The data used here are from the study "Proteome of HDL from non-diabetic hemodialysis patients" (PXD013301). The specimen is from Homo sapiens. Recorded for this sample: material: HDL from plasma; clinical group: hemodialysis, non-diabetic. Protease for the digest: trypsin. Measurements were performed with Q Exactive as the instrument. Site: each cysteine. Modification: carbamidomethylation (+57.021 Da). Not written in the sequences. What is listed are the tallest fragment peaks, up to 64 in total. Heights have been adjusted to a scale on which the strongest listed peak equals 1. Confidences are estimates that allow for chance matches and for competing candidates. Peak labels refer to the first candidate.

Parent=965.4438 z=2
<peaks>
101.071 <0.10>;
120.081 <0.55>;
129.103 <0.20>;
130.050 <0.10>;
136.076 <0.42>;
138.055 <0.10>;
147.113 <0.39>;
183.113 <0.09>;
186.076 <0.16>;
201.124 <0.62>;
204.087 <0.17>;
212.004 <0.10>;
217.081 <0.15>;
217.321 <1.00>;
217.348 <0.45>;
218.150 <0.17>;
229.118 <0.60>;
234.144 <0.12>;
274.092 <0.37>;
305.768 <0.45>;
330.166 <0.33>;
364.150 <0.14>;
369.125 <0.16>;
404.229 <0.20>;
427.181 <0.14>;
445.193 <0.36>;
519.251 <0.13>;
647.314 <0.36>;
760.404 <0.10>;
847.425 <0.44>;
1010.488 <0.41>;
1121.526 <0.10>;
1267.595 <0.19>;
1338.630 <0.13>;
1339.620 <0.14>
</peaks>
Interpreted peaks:
ion	m/z
immonium Q	101.071
immonium F	120.081
y1-H2O	129.103
immonium Y	136.076
y1	147.113
a2	201.124
int. TD	217.081
y2	218.150
b2	229.118
b3	330.166
int. TDF	364.150
y3	404.229
b4-H2O	427.181
b4	445.193
y4	519.251
y5	647.314
y6	760.404
y7	847.425
y8	1010.488
y9-NH3	1121.526
y10	1267.595
y11	1338.630
Possible peptides: {"N(deam)LTDFAEQYSIQDWAK": "secure, 98%"}
Chemical formula: C87H124N20O30 | Calculated mass: 1928.8792 Da | Precursor mass error: -3.2 ppm | Explained intensity: 65% | Cleavages seen: 13 of 15 | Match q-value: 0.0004 | Protein: Apolipoprotein B-100 (APOB, P04114) | Protein positions: 2560-2575 | Taxon: Homo sapiens | Measured neutral mass: 1928.873 Da | Residues the ladder does not order: N1-L2, E7-Q8